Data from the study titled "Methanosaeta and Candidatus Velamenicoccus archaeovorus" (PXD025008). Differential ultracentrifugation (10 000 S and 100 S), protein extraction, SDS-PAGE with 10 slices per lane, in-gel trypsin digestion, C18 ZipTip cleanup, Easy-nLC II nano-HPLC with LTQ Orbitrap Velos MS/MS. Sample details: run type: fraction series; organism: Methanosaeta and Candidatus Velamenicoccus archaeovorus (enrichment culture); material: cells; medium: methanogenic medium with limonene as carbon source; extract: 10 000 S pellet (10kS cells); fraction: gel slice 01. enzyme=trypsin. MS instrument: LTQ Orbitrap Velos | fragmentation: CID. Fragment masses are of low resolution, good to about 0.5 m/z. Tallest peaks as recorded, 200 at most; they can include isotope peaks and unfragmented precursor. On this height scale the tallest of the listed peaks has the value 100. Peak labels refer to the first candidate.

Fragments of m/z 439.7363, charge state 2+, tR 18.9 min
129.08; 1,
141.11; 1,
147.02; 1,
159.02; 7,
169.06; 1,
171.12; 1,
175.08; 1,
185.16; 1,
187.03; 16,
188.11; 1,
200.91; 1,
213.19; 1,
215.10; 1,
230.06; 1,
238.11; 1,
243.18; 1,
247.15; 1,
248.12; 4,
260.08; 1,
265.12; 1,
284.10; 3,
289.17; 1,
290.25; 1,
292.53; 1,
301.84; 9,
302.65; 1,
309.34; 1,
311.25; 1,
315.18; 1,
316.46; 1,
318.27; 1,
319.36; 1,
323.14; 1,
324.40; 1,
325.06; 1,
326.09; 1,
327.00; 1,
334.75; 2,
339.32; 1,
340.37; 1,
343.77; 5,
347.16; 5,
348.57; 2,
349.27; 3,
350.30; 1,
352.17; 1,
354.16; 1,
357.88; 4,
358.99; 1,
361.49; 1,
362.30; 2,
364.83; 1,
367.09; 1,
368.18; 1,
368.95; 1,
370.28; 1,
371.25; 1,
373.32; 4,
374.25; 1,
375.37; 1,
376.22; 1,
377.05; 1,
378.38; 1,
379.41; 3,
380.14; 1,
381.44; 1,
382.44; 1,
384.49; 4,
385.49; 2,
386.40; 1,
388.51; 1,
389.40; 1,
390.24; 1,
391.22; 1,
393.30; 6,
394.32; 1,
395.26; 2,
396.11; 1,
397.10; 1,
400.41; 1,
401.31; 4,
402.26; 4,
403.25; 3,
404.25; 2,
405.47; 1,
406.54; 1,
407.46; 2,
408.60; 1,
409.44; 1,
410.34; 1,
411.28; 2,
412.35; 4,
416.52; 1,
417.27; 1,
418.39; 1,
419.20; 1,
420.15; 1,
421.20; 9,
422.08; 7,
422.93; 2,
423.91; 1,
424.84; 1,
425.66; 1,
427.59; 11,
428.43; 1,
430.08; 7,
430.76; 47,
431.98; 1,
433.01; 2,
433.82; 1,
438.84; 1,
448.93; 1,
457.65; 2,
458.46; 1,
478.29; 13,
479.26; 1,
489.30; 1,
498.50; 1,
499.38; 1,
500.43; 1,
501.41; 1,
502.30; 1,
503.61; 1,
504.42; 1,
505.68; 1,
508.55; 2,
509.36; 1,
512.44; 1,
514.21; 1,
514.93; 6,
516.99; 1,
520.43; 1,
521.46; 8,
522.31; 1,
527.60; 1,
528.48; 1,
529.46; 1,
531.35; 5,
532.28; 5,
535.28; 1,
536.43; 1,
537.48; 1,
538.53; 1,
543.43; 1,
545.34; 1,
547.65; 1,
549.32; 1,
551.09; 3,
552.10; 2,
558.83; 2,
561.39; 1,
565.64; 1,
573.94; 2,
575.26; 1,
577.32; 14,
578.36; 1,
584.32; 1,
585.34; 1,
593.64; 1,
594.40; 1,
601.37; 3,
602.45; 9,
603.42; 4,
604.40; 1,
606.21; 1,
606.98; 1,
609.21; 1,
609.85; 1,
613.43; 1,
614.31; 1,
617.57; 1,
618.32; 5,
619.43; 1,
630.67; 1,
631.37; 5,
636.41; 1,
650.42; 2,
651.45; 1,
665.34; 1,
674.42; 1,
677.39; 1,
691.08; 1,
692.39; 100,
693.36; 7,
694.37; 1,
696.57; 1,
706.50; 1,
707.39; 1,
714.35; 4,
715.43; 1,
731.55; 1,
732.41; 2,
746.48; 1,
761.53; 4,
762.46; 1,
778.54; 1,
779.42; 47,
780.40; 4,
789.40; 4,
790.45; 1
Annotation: 248.12 [y2 +TK], 347.16 [y3 +V], 478.29 [y4 +M], 577.32 [y5 +V], 692.39 [y6 +D], 779.42 [y7 +S], 187.03 [b2 +VS], 401.31 [b4 +DV], 532.28 [b5 +M], 631.37 [b6 +V], 284.10 [b3-H2O], 714.35 [b7-H2O], 430.76 [parent-H2O 2+], 479.26 [y4 isotope], 578.36 [y5 isotope], 693.36 [y6 isotope], 715.43 [b7-H2O isotope], 780.40 [y7 isotope]
Match: VSDVMVTK 99%
Modifications: none | Molecular formula: C37H67N9O13S | Precursor error: +0.2 ppm | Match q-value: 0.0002 | Stretches of unproven order: T7-K8